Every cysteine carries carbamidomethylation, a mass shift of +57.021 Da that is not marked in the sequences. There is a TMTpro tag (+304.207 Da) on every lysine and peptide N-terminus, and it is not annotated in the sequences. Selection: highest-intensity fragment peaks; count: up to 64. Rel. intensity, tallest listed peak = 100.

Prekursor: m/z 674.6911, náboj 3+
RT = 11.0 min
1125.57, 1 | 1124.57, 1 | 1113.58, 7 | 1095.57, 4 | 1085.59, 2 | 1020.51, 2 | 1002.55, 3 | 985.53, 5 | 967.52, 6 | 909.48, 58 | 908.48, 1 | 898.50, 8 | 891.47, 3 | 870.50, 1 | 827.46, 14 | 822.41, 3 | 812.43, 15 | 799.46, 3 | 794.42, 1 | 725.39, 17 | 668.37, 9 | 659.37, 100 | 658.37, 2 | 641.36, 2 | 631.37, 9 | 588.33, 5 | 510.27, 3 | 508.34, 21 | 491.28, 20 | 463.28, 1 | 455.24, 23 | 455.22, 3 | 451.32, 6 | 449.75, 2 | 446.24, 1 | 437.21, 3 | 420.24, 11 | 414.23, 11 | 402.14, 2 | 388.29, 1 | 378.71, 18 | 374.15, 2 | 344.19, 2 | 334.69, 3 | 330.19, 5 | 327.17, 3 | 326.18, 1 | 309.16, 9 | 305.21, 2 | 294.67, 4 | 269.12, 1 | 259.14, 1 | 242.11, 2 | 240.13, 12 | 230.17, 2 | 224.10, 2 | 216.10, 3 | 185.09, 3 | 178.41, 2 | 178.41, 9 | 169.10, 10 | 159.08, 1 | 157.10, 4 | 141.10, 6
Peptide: DAPAPAASQPSGCGK (confident, 99%)
Modifications: only the fixed ones; Precursor mass error: +0.9 ppm; Cleavages seen: 13 of 14; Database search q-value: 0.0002; Protein match: Selenocysteine lyase (SCLY, Q96I15); Residues: 10-24; Observed mass: 2021.051 Da; Order not shown by the fragments: P5-A6
Annotated peaks: int. AP-28 (141.10); int. PS-28 (157.10); int. AS (159.08); int. AP (169.10); int. PS (185.09); int. SQ (216.10); int. PSG-18 (224.10); int. APA (240.13); int. PSG (242.11); tag ion (305.21); int. PAAS (327.17); y_3^2 (334.69); int. PSGC (402.14); b_1 (420.24); y_6-18^2 (446.24); y_1 (451.32); int. PAASQ (455.22); y_6^2 (455.24); a_2 (463.28); b_2 (491.28); y_2 (508.34); y_7-18^2 (510.27); b_3 (588.33); a_4 (631.37); b_4-18 (641.36); b_4 (659.37); y_3 (668.37); y_4 (725.39); y_5-18 (794.42); a_6 (799.46); y_5 (812.43); b_6 (827.46); a_7 (870.50); y_6-18 (891.47); b_7 (898.50); y_6 (909.48); b_8-18 (967.52); b_8 (985.53); y_7-17 (1020.51); a_9 (1085.59); b_9-18 (1095.57); b_9 (1113.58); y_8 (1124.57); y_8+i (1125.57)

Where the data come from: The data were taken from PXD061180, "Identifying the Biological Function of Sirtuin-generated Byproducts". Species: Homo sapiens. Experimental condition: strain: HCT116; material: cell lysate; extract: soluble fraction after 48-58 °C heat gradient; multiplexed treatments: water control, O-acetyl-ADP-ribose, ADP-ribose, nicotinamide, NAD, AMP (1 mM each). Peptides were produced with trypsin as the protease. Note that the data were acquired on Orbitrap Fusion Lumos with HCD fragmentation.